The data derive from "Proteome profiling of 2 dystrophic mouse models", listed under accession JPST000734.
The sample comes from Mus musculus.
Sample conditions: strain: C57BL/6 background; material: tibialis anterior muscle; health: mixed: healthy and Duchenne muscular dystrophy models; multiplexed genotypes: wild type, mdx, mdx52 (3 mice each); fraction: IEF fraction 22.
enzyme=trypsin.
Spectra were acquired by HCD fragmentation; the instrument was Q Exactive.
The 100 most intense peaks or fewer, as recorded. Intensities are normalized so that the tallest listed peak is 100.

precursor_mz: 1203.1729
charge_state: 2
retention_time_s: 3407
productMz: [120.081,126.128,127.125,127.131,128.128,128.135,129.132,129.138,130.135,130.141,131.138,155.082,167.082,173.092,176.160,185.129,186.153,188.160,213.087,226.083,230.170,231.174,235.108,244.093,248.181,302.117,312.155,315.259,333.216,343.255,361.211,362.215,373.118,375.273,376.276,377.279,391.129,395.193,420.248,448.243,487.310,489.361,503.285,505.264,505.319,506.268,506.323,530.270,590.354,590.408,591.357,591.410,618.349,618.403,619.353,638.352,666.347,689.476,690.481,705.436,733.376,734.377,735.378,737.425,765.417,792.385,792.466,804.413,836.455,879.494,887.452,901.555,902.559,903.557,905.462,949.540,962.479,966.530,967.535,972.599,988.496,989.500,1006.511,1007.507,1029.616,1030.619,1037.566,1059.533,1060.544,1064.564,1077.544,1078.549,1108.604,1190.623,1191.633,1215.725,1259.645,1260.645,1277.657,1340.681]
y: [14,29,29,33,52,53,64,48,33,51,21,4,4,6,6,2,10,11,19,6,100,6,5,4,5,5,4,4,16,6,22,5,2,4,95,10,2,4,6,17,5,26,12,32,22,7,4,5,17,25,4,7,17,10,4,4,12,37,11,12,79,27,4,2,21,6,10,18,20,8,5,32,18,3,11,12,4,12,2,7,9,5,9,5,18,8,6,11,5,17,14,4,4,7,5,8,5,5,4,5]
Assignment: [+229.1629]-MSGIDATTALSVGAPDVTLK[+229.1629]
Match confidence: 0.99
Other possibilities: none found
Modifications: a TMT 6/10/11-plex tag on the N-terminus and a TMT 6/10/11-plex tag on K20
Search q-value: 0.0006
Protein match: AHNAK nucleoprotein (Ahnak, E9Q616)
Protein positions: 5127-5146
Organism: Mus musculus
Observed mass: 2404.331 Da
Stretches of unproven order: P15-D16
Peak labels: 126.128 (reporter), 127.125 (reporter), 127.131 (reporter), 128.128 (reporter), 128.135 (reporter), 129.132 (reporter), 129.138 (reporter), 130.135 (reporter), 130.141 (reporter), 131.138 (reporter), 155.082 (int AT-H2O), 173.092 (int AT), 185.129 (int AL), 213.087 (int PD), 230.170 (tag ion), 231.174 (tag ion 13C), 312.155 (int PDV), 333.216 (a1), 361.211 (b1), 362.215 (b1 13C), 376.276 (y1), 377.279 (y1 13C), 420.248 (a2), 448.243 (b2), 489.361 (y2), 505.264 (b3), 506.268 (b3 13C), 590.354 (a4), 590.408 (y3), 591.357 (a4 13C), 591.410 (y3 13C), 618.349 (b4), 619.353 (b4 13C), 689.476 (y4), 690.481 (y4 13C), 733.376 (b5), 734.377 (b5 13C), 735.378 (b5 13C2), 792.466 (y14-H2O²⁺), 804.413 (b6), 887.452 (b7-H2O), 901.555 (y6), 902.559 (y6 13C), 903.557 (y6 13C2), 905.462 (b7), 972.599 (y7), 988.496 (b8-H2O), 989.500 (b8-H2O 13C), 1006.511 (b8), 1007.507 (b8 13C), 1029.616 (y8), 1030.619 (y8 13C), 1059.533 (b9-H2O), 1060.544 (b9-H2O 13C), 1077.544 (b9), 1078.549 (b9 13C), 1190.623 (b10), 1191.633 (b10 13C), 1215.725 (y10), 1259.645 (b11-H2O), 1260.645 (b11-H2O 13C), 1277.657 (b11)